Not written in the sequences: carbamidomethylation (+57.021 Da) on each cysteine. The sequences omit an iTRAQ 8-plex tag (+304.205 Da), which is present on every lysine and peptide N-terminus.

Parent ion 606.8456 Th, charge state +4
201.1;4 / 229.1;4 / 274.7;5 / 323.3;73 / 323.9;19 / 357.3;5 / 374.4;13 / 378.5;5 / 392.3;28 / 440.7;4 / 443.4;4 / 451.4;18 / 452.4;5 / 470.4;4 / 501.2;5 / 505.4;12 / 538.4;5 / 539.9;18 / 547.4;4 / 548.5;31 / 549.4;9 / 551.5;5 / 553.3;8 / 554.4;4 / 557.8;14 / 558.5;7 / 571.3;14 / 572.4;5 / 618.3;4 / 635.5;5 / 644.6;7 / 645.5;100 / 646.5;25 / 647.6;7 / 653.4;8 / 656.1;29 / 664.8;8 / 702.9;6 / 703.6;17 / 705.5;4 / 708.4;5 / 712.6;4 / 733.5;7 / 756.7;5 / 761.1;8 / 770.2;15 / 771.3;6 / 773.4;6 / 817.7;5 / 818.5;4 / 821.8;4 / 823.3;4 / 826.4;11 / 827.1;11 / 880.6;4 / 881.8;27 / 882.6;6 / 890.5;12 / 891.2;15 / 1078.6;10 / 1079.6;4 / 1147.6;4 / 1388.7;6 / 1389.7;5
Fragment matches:
y2(2+) 274.7
y3(2+) 323.3
b1 392.3
y1 451.4
y1 iso1 452.4
b6(2+) 505.4
y2 548.5
y2 iso1 549.4
y7(2+) 557.8
y3 645.5
y3 iso1 646.5
b9(2+) or y9-H2O(2+) 656.1
b10-H2O(2+) 703.6
y10(2+) 708.4
b10(2+) 712.6
b4 733.5
b11-H2O(2+) 761.1
b11(2+) 770.2
b12-H2O(2+) 817.7
b12(2+) 826.4
b5 880.6
b13-H2O(2+) 881.8
b13(2+) 890.5
b7-H2O 1078.6
b7-H2O iso1 1079.6
Match: SPPFFESLTLDLQPPK, probability 99%
Modifications: only the fixed ones
Monoisotopic mass: 2423.3562 Da
Error: -1.2 ppm
Share of listed intensity explained: 65%
Cleavages seen: 11 of 15
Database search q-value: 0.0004
Protein match: Cytoplasmic aconitate hydratase (Aco1, Q63270)
Protein positions: 645-660

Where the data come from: Sample origin: Rattus rattus. Recorded for this sample: material: INS-1E insulinoma cells; strain: INS-1E. Proteins were subjected to digestion with trypsin. Which instrument and fragmentation? LTQ Orbitrap Velos and CID. MS2 resolution: low (0.5 m/z tolerance).